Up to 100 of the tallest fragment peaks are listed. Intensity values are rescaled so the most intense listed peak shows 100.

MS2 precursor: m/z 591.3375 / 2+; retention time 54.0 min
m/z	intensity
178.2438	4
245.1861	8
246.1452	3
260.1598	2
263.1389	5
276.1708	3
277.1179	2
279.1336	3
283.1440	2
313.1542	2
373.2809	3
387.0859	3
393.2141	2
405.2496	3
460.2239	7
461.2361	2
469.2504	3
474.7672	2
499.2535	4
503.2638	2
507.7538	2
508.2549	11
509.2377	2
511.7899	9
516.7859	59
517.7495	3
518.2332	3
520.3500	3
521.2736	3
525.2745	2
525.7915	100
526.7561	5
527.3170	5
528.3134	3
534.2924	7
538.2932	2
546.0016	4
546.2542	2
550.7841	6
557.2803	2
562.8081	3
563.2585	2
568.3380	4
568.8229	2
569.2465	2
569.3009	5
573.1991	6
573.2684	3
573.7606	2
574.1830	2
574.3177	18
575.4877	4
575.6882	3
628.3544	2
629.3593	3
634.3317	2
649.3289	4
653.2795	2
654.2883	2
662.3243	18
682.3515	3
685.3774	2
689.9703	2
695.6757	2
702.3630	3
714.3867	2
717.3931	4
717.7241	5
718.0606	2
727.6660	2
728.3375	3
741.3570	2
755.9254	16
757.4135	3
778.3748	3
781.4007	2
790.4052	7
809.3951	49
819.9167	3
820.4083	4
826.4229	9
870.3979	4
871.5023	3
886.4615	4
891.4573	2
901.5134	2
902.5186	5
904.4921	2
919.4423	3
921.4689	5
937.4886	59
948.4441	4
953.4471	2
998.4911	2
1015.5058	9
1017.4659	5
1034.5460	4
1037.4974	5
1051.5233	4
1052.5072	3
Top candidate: YRENVFKLL
Confidence in the match: 99%
Modifications: none
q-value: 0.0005
Protein match: Acidic leucine-rich nuclear phosphoprotein 32 family member A (ANP32A, P39687)
Residues: 131-139
Measured neutral mass: 1180.660 Da
Residues whose order the peaks leave open: Y1-N4
What each peak is: 245.19 (y2), 276.17 (int. FK), 373.28 (y3), 469.25 (b7^2), 516.79 (b8-18^2), 520.35 (y4), 525.79 (b8^2), 563.26 (b4), 634.33 (a5), 662.32 (b5), 781.40 (a6), 809.40 (b6), 937.49 (b7)
Further peaks fit a co-eluting peptide: KYLEQQFNL, 2+, precursor 591.81. Ions: 246.15 (y2), 393.21 (y3), 405.25 (b3), 521.27 (y4), 534.29 (b4), 649.33 (y5), 778.37 (y6), 790.41 (b6), 891.46 (y7), 1051.52 (b8)

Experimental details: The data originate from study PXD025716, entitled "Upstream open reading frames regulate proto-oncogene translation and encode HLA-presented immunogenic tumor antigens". Species: Homo sapiens. Conditions of this sample: material: CD34-enriched hematopoietic progenitor cells from mobilized blood; clinical group: benign (no hematological malignancy); extract: HLA class I peptides (W6/32 immunoaffinity); method: nano-LC-MS/MS, Orbitrap Fusion Lumos, CID, positive. The spectra come from peptides that were not subjected to protease digestion. The data were collected using CID fragmentation.